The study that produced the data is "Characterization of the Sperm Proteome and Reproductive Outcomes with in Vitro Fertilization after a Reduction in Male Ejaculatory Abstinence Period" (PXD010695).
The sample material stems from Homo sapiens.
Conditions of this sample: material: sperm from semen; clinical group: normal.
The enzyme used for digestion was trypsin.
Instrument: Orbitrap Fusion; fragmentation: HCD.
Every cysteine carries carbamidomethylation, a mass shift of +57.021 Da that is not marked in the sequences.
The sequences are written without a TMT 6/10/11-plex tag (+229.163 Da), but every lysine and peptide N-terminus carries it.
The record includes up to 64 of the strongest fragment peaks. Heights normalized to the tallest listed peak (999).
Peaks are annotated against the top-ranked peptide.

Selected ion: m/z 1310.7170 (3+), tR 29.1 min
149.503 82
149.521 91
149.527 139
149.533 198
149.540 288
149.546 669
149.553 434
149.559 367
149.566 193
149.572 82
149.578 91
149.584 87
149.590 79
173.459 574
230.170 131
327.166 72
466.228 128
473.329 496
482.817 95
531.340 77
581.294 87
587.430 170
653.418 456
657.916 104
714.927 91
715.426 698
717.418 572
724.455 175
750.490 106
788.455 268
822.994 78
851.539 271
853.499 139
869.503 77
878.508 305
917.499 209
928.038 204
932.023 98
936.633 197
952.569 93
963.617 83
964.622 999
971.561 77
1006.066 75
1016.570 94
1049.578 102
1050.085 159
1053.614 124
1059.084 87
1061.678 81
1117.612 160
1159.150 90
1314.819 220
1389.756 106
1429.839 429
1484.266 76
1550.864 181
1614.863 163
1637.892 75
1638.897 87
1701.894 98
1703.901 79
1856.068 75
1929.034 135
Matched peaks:
ion	m/z
y2 +PK	473.329
y4 +PM[Oxidation]	717.418
y5 +A	788.455
y6 +E	917.499
y7 +V	1016.570
y8 +T	1117.612
y13	1614.863
y14 +S	1701.894
b1 +K	587.430
b2 +Y	750.490
b3 +T	851.539
b4 +L	964.622
b4++	482.817
b5 +P	1061.678
b5++	531.340
b8 +PGV	1314.819
b8++	657.916
b9 +D	1429.839
b9++	715.426
b12++ +PTQ	878.508
b13++ +V	928.038
b14++ +S	971.561
y4-CH4SO	653.418
y5-CH4SO	724.455
y6-CH4SO	853.499
y7-CH4SO	952.569
y8-CH4SO	1053.614
y13-CH4SO	1550.864
y14-CH4SO	1637.892
b12-H2O++	869.503
b15-H2O++	1006.066
b16-H2O++	1049.578
b16-NH3++	1050.085
a4	936.633
int PTQ	327.166
int PPGVD	466.228
intact tag	230.170
y14-CH4SO 13C	1638.897
Assignment: KYTLPPGVDPTQVSSSLSPEGTLTVEAPM[Oxidation]PK - 99%
Molecular formula: C167[13C]12H292N37[15N]3O55S
Calculated monoisotopic mass: 3929.1316 Da
Precursor mass error: -0.6 ppm
Share of listed intensity explained: 65%
Bonds covered: 18 of 30
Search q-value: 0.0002
Organism: Homo sapiens
Precursor neutral mass: 3929.129 Da